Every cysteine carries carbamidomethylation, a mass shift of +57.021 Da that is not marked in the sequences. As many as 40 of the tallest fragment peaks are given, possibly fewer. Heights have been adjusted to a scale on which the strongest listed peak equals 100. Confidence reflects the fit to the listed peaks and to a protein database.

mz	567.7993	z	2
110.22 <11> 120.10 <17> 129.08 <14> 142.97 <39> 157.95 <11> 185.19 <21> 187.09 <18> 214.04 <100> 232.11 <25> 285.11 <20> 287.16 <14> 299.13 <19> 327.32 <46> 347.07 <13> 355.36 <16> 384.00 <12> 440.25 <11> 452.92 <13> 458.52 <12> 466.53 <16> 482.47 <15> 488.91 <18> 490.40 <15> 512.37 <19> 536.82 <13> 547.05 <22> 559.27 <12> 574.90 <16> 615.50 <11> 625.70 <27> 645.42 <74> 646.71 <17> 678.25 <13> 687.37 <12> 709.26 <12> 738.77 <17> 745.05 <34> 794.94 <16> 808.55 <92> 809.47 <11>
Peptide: [+43.0058]-VALYGLQDGR (90%)
Formula: C49H79N15O16 | Calculated mass: 1133.5829 Da | Explained intensity: 47% | Cleavages seen: 6 of 9 | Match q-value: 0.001 | Source protein: Cell envelope protein SmpA (BK022_07570, A0A1S1P753)
Assignments: b1 (142.97); b2 (214.04); y2 (232.11); a3 (299.13); b3 (327.32); y3 (347.07); b4 (490.40); y6 (645.42); y7 (808.55); y7 isotope (809.47)

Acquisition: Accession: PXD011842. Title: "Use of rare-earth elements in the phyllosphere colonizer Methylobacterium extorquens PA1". The sample was prepared from Methylorubrum extorquens PA1. Sample details: strain: PA1; material: bacterial cells. Proteins were proteolysed with trypsin. Data were collected with HCD fragmentation on Orbitrap Fusion. Expect fragment mass errors of up to 0.5 m/z.